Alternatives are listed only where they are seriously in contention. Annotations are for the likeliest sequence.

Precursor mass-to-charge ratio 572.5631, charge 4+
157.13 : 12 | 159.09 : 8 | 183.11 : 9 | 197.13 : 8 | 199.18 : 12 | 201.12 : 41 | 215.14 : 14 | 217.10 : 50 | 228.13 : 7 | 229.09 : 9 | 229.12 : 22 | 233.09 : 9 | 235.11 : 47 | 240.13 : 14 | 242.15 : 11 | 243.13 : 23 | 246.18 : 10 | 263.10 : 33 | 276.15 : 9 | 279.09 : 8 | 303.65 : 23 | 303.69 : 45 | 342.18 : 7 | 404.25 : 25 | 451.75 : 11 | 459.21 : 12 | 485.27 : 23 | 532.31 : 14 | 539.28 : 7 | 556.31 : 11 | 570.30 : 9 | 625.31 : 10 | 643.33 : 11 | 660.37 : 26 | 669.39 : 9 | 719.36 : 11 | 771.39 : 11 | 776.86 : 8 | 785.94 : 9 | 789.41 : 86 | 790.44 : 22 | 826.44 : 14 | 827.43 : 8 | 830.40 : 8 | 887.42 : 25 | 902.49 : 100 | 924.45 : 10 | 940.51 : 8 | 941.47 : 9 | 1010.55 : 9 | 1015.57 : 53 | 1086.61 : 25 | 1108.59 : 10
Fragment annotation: 201.12 int. DL-CO, 215.14 int. IE-CO, 228.13 int. LN, 229.09 int. NN, 229.12 int. DL, 235.11 a2, 243.13 int. IE, 263.10 b2, 276.15 y2, 342.18 int. LNN, 404.25 y3, 451.75 y7++, 485.27 int. NIKE, 532.31 y4, 643.33 y5-NH3, 660.37 y5, 771.39 y6-H2O, 785.94 y13++, 789.41 y6, 902.49 y7, 1015.57 y8, 1086.61 y9
Proposed peptide: FDLNNIKENLAIIEQQKEK (99%)
PTMs: none
Precursor error: +0.6 ppm
Cleavages seen: 10 of 18
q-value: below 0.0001
Source protein: Chemotaxis protein (IGS65_005815, A0AAX1K173)
Residues: 42-60
Species: Streptococcus mutans
Stretches of unproven order: F1-D2, L3-I6, K7-L10, E18-K19

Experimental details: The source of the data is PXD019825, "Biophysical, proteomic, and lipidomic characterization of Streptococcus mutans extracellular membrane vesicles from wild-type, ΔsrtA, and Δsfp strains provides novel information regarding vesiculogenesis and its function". In terms of species, the sample is from Streptococcus mutans serotype C. Sample conditions: material: cytoplasmic membrane; medium: Terleckyj defined medium; genotype: wild type. Digestion protease: trypsin. These spectra were measured on Q Exactive HF.